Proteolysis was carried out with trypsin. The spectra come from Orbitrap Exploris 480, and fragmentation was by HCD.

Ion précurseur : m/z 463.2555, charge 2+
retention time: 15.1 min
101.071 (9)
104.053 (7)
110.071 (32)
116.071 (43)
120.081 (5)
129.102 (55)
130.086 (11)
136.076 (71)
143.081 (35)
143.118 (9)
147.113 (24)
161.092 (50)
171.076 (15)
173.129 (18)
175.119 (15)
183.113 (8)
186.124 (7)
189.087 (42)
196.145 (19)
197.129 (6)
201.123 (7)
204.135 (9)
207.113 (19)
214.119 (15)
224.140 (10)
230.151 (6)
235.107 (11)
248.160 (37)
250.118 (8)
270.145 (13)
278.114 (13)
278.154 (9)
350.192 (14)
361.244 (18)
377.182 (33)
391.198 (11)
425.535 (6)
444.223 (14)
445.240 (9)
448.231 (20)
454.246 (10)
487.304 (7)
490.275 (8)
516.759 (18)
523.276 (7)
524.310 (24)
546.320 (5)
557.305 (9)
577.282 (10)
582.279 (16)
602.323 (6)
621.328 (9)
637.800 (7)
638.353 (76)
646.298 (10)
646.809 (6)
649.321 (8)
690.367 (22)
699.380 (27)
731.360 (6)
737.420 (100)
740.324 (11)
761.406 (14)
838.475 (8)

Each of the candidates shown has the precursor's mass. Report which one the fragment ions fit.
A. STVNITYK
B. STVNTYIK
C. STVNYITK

C (STVNYITK).

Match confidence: 99%
Peak annotations: 147.113 is y1 | 248.160 is y2 | 361.244 is y3 | 524.310 is y4 | 638.353 is y5 | 737.420 is y6 | 838.475 is y7 | 189.087 is b2 | 129.102 is y1-H2O | 130.086 is y1-NH3 | 230.151 is y2-H2O | 621.328 is y5-NH3 | 171.076 is b2-H2O | 270.145 is b3-H2O | 161.092 is a2 | 454.246 is parent-H2O(2+) | 173.129 is internal TV-CO | 183.113 is internal TV-H2O | 186.124 is internal VN-CO | 201.123 is internal TV | 214.119 is internal VN | 250.118 is internal NY-CO | 278.114 is internal NY | 377.182 is internal VNY | 391.198 is internal NYI | 136.076 is imm Y